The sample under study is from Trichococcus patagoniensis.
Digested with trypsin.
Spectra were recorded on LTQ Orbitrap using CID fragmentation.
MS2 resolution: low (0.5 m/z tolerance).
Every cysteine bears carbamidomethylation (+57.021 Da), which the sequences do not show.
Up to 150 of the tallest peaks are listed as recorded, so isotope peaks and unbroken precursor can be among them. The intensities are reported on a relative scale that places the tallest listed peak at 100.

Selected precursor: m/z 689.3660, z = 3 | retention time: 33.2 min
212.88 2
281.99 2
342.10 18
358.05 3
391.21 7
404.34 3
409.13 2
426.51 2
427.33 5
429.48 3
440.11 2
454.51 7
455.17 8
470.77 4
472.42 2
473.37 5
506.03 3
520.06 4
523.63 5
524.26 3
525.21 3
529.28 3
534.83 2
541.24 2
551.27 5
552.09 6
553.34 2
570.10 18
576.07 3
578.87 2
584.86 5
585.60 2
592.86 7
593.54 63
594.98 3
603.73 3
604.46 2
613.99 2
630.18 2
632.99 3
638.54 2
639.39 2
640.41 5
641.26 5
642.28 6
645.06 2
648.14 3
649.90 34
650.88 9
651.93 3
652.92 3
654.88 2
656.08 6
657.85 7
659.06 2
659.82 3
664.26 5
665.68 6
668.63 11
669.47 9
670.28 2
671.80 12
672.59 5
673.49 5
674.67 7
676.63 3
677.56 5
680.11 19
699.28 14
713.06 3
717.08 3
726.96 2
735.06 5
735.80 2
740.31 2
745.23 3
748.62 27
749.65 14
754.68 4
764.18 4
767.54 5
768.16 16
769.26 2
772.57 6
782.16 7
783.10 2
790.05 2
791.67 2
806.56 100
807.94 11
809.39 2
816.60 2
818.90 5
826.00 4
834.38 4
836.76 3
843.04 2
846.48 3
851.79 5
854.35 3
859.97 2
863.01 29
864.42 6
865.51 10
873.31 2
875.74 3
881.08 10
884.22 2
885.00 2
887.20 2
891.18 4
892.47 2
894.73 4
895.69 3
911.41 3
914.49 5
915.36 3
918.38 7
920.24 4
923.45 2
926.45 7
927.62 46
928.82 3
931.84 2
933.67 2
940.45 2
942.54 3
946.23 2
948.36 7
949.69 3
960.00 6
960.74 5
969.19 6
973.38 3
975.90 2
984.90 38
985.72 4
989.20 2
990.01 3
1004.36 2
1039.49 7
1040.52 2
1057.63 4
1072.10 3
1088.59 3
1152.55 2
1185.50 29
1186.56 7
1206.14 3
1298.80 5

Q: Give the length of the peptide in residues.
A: Its length is 19 residues.

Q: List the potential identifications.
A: PDEIDVVIPSNDDAIRAVK (confidence 0.99)

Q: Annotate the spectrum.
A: 806.56: y15++, 593.54: y11++, 927.62: y17++, 984.90: y18++, 649.90: y12++, 1185.50: y11+, 863.01: y16++, 748.62: y14++, 570.10: b5+, 342.10: b3+, 768.16: b7+, 699.28: y13++, 1186.56: y11+ isotope, 212.88: b2+, 769.26: b7+ isotope

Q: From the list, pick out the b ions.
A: b2, b3, b5 and b7.

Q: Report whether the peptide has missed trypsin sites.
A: 1; cleavage was missed after R16.